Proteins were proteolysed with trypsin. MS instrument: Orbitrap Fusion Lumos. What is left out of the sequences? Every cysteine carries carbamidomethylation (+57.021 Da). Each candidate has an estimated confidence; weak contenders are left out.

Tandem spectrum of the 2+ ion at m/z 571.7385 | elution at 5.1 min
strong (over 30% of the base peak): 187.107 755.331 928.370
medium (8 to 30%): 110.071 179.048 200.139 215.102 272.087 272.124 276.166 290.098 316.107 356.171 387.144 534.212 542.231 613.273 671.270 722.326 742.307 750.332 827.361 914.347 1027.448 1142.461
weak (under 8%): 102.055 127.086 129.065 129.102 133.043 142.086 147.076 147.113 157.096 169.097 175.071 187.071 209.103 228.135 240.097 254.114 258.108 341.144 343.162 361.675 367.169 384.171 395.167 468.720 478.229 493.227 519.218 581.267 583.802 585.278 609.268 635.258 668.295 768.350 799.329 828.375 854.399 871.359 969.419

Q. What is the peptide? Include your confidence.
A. DVGEAHFAHC
Assignment confidence: almost certain

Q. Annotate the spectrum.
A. imm. E (102.055), imm. H (110.071), internal VG-CO (129.102), imm. C(cam) (133.043), internal VG (157.096), y1 (179.048), internal GE (187.071), a2 (187.107), internal AH (209.103), b2 (215.102), internal GEA-H2O (240.097), b3-H2O (254.114), internal GEA (258.108), b3 (272.124), y2 (316.107), internal AHF (356.171), y3 (387.144), internal GEAH (395.167), internal HFAH (493.227), y4 (534.212), y5 (671.270), y6 (742.307), b8 (827.361), y8 (928.370), y9 (1027.448), precursor (1142.461)

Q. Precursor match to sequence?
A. The calculated value is m/z 571.7378, and the resulting error is +1.2 ppm.

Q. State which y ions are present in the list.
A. y1, y2, y3, y4, y5, y6, y8 and y9.